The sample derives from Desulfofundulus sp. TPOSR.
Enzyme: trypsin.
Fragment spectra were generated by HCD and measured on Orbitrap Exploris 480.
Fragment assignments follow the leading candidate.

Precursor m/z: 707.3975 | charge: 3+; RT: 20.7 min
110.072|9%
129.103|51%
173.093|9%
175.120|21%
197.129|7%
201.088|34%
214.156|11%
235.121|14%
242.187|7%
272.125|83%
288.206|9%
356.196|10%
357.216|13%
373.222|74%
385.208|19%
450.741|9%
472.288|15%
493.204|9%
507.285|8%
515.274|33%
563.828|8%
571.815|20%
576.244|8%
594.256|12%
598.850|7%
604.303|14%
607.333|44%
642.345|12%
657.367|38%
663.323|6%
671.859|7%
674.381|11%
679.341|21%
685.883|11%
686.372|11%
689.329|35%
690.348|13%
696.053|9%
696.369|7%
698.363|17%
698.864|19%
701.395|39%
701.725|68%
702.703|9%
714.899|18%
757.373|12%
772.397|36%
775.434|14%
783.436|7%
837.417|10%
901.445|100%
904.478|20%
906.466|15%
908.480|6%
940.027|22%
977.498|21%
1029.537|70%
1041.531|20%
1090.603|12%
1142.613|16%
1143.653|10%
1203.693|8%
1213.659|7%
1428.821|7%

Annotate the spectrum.
y1 +R 175.120, y2 +L 288.206, y5 +KEE 674.381, y6 +T 775.434, y7 +M 906.466, y8 +A 977.498, y9 +L 1090.603, y10 +L 1203.693, y12 +PQ 1428.821, y12^2 714.899, y13^2 +H 783.436, y16^2 +GQK 940.027, b10 1143.653, y5-NH3 657.367, b7-NH3 772.397, b8-NH3^2 450.741, b9-NH3^2 507.285, b10-NH3^2 563.828, b11-H2O^2 598.850, b16-NH3^2 908.480, a2 214.156, prec-H2O^3 701.395, prec-NH3^3 701.725, immonium H 110.072

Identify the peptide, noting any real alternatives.
QIGQKHPQLLAMTKEELR [0.99]

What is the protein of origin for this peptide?
Prevent-host-death family protein (SAMN02745219_00748, A0A1M6CT38, Desulfofundulus thermosubterraneus), residues 65 to 82.

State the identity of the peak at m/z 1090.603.
The signal at m/z 1090.603 is annotated y9: the last 9 residues (LAMTKEELR), charge 1+.

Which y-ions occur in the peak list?
y1, y2, y5, y6, y7, y8, y9, y10, y12, y13 and y16.

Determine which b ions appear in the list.
b10.